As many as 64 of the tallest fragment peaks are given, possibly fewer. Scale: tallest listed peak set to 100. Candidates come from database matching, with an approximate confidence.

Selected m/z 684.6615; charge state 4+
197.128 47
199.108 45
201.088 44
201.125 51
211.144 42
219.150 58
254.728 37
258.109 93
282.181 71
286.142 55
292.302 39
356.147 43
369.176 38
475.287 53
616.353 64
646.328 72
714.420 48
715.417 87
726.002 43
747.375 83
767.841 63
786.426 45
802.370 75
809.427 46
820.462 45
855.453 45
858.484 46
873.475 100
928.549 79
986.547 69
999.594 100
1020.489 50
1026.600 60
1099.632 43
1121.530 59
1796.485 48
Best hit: IGALNFLEKPIALQKLLSAVEAGLAR
Confidence: about even
Neutral mass: 2734.617 Da
Explained peaks: internal-EAG 258.109, internal-PIA 282.181, b6+ 616.353, y7+ 715.417, y9-H2O+ 855.453, b8+ 858.484, y9+ 873.475, b9+ 986.547, y11+ 1099.632

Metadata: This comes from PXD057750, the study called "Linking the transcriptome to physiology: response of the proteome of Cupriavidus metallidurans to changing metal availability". This one is from Cupriavidus metallidurans CH34. The sample: medium: Tris-buffered mineral salt medium with sodium gluconate. The digestion used trypsin. Peptides were fragmented with HCD and the spectra were recorded on Orbitrap Exploris 480.